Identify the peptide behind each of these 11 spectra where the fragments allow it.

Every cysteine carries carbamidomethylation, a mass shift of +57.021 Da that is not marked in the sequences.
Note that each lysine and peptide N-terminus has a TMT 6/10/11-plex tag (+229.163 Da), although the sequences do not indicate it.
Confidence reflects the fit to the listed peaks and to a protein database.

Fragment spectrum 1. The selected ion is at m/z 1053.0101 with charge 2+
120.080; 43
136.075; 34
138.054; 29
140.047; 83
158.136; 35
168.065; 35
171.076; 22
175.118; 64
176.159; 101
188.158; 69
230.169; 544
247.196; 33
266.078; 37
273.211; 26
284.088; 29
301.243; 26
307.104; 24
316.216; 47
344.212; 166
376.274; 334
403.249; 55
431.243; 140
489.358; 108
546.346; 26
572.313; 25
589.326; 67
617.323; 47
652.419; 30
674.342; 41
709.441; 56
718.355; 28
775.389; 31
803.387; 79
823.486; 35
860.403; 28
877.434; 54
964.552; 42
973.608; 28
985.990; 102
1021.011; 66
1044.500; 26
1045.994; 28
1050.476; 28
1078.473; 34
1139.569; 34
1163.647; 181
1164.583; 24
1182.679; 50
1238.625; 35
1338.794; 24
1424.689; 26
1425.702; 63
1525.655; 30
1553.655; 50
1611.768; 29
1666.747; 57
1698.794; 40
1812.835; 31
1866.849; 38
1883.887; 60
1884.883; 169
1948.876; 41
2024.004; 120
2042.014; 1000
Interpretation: unknown
Measured neutral mass: 2104.006 Da

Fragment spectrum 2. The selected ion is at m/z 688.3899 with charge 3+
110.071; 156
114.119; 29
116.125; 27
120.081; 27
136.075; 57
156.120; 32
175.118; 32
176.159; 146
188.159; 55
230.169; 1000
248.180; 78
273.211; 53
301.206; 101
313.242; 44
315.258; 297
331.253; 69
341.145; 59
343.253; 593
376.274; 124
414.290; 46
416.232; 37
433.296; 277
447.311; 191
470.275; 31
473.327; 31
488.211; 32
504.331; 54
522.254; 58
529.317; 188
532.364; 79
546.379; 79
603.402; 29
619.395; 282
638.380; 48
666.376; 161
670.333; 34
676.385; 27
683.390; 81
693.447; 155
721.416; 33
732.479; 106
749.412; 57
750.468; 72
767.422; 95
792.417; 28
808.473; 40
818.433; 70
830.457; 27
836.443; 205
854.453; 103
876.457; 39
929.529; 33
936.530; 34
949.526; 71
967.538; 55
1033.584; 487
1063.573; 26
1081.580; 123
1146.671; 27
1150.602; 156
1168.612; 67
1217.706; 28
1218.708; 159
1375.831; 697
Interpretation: DALHTSLNSYISVGK (0.98)
Mods: only the fixed ones
Monoisotopic mass: 2062.1464 Da
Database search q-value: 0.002
Measured neutral mass: 2062.148 Da
Labelled peaks: {"110.071": "immonium H", "136.075": "immonium Y", "230.169": "whole tag", "376.274": "y1", "416.232": "b2", "433.296": "y2", "529.317": "b3", "532.364": "y3", "619.395": "y4", "638.380": "a4", "666.376": "b4", "732.479": "y5", "749.412": "b5-H2O", "767.422": "b5", "836.443": "b6-H2O", "854.453": "b6", "949.526": "b7-H2O", "967.538": "b7", "1063.573": "b8-H2O", "1081.580": "b8", "1150.602": "b9-H2O", "1168.612": "b9"}

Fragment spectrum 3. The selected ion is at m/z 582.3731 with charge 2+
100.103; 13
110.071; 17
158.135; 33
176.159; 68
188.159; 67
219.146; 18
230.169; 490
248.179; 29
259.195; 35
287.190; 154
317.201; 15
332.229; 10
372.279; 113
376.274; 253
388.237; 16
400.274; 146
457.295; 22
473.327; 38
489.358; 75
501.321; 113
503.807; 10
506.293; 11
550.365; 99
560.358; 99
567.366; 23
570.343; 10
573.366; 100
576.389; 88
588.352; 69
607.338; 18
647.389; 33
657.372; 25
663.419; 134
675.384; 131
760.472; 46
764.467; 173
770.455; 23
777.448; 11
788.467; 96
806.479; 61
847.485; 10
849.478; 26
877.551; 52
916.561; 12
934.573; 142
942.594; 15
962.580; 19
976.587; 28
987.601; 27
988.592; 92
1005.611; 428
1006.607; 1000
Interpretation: ASLSSLK (0.70)
Measured neutral mass: 1162.732 Da
Labelled peaks: {"230.169": "whole tag", "376.274": "y1", "388.237": "b2", "473.327": "a3", "489.358": "y2", "501.321": "b3", "560.358": "a4", "570.343": "b4-H2O", "573.366": "precursor-H2O(2+)", "576.389": "y3", "588.352": "b4", "647.389": "a5", "657.372": "b5-H2O", "663.419": "y4", "675.384": "b5", "760.472": "a6", "770.455": "b6-H2O", "788.467": "b6"}

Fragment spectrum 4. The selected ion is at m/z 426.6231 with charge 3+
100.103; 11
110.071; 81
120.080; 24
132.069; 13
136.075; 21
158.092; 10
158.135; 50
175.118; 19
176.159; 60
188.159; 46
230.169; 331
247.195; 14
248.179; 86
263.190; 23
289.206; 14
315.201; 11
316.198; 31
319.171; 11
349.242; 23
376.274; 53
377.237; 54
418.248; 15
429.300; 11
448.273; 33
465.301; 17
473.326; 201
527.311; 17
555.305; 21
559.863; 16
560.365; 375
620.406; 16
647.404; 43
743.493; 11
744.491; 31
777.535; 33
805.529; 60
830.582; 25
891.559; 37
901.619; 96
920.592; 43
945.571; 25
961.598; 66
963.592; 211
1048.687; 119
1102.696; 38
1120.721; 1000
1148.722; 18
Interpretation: not identified
Measured neutral mass: 1276.847 Da

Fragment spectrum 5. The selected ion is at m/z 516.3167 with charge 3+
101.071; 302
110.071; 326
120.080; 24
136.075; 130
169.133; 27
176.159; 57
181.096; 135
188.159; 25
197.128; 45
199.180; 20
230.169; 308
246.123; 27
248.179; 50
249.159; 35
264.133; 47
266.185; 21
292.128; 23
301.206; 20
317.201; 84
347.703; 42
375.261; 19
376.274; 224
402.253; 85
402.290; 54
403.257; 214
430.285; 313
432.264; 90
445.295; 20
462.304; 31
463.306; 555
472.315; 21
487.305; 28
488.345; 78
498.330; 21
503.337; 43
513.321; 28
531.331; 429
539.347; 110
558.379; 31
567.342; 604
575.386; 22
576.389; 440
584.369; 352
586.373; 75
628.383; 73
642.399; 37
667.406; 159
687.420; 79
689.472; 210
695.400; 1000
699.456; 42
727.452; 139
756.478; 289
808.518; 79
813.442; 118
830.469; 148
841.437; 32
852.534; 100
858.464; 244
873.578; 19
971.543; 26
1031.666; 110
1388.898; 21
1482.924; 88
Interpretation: SLHQYLISK (0.99)
Mods: only the fixed ones
Monoisotopic mass: 1545.9285 Da
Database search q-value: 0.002
Source protein: Nucleolar protein 56 (NEMVEDRAFT_v1g170437, A7SGM6)
Measured neutral mass: 1545.928 Da
Labelled peaks: {"101.071": "immonium Q", "110.071": "immonium H", "136.075": "immonium Y", "230.169": "whole tag", "264.133": "internal-QY-CO", "292.128": "internal-QY", "317.201": "b1", "376.274": "y1", "402.290": "a2", "430.285": "b2", "445.295": "y2-H2O", "463.306": "y2", "539.347": "a3", "558.379": "y3-H2O", "567.342": "b3", "576.389": "y3", "667.406": "a4", "689.472": "y4", "695.400": "b4", "830.469": "a5", "841.437": "b5-NH3", "852.534": "y5", "858.464": "b5", "971.543": "b6"}

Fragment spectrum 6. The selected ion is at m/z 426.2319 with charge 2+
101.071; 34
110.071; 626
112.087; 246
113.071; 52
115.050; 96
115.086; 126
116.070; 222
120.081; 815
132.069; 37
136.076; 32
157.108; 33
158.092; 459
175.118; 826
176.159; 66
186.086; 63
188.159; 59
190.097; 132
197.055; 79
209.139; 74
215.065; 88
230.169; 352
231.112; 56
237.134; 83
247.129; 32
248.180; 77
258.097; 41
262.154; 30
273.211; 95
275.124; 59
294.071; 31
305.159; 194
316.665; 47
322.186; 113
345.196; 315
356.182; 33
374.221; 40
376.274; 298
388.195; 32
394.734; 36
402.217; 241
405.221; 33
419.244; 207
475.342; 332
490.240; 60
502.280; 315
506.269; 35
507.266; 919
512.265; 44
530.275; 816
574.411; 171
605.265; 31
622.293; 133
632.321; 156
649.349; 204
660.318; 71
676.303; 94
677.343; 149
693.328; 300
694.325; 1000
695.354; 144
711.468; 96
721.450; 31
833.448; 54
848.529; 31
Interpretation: none found
Measured neutral mass: 850.449 Da

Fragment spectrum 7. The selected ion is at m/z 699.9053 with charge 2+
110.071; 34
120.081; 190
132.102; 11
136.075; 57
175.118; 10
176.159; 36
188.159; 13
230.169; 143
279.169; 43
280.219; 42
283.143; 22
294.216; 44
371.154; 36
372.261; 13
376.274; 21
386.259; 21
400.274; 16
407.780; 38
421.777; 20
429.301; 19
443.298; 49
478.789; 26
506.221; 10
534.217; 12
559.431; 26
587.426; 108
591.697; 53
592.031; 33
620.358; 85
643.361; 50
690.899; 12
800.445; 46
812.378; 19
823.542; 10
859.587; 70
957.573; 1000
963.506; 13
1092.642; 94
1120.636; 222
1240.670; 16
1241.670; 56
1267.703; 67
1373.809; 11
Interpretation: KPSADYFL (0.80)
Measured neutral mass: 1397.796 Da
Labelled peaks: {"120.081": "immonium F", "132.102": "y1", "136.075": "immonium Y", "230.169": "whole tag", "279.169": "y2", "371.154": "internal-PSAD", "421.777": "b4(2+)", "534.217": "internal-PSADY", "559.431": "a1", "587.426": "b1", "690.899": "precursor-H2O(2+)", "812.378": "y7", "957.573": "b5", "1092.642": "a6", "1120.636": "b6", "1267.703": "b7"}

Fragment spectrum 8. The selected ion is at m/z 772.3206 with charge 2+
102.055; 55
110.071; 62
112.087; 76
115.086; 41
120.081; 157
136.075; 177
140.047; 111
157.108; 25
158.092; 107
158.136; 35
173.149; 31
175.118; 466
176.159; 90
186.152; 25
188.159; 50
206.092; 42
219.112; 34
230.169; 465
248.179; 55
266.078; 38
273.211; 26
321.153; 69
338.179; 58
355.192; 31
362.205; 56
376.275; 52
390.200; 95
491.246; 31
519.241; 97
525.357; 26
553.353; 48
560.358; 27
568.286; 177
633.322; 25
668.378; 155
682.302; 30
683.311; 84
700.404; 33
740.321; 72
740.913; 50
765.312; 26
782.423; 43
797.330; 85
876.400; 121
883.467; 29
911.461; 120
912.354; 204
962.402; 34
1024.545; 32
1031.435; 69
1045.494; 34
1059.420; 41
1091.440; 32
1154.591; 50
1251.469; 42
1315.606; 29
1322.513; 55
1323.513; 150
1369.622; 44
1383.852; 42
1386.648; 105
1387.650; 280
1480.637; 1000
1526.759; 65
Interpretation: CEYDDFM[+15.9949]YR (0.95)
Mods: oxidation on M7
Monoisotopic mass: 1542.6322 Da
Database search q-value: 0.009
Source protein: NADH dehydrogenase [ubiquinone] 1 beta subcomplex subunit 7 (NEMVEDRAFT_v1g232250, A7RTS0)
Measured neutral mass: 1542.627 Da
Labelled peaks: {"102.055": "immonium E", "112.087": "immonium R-NH3", "120.081": "immonium F", "136.075": "immonium Y", "157.108": "y1-H2O", "158.092": "y1-NH3", "175.118": "y1", "230.169": "whole tag", "321.153": "y2-NH3", "338.179": "y2", "362.205": "a1", "390.200": "b1", "491.246": "a2", "519.241": "b2", "568.286": "y4-CH4SO", "682.302": "b3", "683.311": "y5-CH4SO", "740.321": "precursor-CH4SO(2+)", "797.330": "b4", "912.354": "b5", "1059.420": "b6"}

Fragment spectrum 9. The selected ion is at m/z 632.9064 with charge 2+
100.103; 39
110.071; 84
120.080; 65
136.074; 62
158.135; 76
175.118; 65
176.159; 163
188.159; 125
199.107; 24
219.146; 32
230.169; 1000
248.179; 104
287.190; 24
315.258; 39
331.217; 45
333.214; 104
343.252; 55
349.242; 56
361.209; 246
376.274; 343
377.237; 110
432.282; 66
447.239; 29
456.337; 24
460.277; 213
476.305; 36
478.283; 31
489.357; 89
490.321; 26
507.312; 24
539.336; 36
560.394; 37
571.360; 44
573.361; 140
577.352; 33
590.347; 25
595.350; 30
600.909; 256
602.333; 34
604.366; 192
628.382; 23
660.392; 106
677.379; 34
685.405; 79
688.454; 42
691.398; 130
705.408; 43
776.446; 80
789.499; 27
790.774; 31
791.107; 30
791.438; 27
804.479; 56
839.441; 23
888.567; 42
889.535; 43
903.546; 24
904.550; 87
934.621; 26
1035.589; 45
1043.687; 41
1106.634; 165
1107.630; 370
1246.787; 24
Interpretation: LFSQALK (0.75); else TFVQALK (0.10)
Another sequence also explains some of the peaks.
Measured neutral mass: 1263.798 Da
Labelled peaks for the first candidate: {"120.080": "immonium F", "230.169": "whole tag", "315.258": "a1", "343.252": "b1", "376.274": "y1", "489.357": "y2", "490.321": "b2", "560.394": "y3", "577.352": "b3", "688.454": "y4", "705.408": "b4", "776.446": "b5", "889.535": "b6"}

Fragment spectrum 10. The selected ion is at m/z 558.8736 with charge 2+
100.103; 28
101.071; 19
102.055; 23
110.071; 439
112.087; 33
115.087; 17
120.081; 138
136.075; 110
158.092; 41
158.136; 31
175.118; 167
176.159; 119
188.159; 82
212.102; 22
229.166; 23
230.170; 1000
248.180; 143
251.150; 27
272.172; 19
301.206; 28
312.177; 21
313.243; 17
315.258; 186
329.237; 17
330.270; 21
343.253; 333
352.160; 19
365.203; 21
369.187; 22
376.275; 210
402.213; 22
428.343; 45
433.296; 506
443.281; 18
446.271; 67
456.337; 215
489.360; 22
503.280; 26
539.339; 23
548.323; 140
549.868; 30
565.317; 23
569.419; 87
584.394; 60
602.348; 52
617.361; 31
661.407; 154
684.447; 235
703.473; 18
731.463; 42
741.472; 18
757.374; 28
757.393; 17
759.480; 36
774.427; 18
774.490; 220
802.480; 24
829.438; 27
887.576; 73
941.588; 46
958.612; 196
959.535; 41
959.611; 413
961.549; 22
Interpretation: unidentified
Measured neutral mass: 1115.733 Da

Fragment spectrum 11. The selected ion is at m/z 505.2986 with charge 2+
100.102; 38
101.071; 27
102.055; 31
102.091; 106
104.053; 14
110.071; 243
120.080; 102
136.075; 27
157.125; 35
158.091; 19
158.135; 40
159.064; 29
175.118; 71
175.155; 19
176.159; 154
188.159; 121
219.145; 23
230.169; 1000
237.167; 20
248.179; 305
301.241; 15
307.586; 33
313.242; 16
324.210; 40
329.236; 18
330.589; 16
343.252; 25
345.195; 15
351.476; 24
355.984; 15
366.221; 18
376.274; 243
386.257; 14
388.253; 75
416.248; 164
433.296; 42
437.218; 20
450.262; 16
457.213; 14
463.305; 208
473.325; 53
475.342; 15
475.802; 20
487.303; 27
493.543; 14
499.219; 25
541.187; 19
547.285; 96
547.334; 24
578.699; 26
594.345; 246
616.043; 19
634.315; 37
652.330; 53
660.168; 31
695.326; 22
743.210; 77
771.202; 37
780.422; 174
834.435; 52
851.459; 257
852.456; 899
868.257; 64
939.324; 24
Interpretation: no peptide assigned
Measured neutral mass: 1008.583 Da

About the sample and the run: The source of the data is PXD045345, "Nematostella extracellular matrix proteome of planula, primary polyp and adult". The sample comes from Nematostella vectensis. Protease for the digest: trypsin. The peptides were measured on Q Exactive.